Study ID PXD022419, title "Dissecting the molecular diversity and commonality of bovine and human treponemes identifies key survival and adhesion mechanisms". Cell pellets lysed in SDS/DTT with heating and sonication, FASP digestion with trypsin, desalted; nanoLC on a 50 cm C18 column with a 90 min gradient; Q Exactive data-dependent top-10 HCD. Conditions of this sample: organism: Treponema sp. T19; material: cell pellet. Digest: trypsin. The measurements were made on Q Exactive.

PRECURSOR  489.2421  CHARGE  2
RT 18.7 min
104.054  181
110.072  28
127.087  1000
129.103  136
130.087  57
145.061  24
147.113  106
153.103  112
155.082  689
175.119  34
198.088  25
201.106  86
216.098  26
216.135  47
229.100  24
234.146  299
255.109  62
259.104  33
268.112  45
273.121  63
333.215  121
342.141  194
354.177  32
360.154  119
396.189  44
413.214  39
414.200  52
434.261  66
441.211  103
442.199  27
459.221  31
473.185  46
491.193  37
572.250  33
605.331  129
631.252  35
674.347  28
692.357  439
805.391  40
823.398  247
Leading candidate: GPMSGNTVSK
Confidence in the match: almost certain
Formula: C39H68N12O15S
Error: +5.0 ppm
Bond coverage: 7 of 9
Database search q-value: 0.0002
Order not shown by the fragments: G1-P2, G5-N6
Matched peaks:
147.113	y1
234.146	y2
333.215	y3
434.261	y4
605.331	y6
692.357	y7
823.398	y8
155.082	b2
129.103	y1-H2O
130.087	y1-NH3
216.135	y2-H2O
674.347	y7-H2O
805.391	y8-H2O
268.112	b3-H2O
127.087	a2
145.061	internal-SG
198.088	internal-NT-H2O
201.106	internal-PM-CO
216.098	internal-NT
229.100	internal-PM
255.109	internal-GNT-H2O
259.104	internal-SGN
273.121	internal-GNT
360.154	internal-SGNT
104.054	imm(M)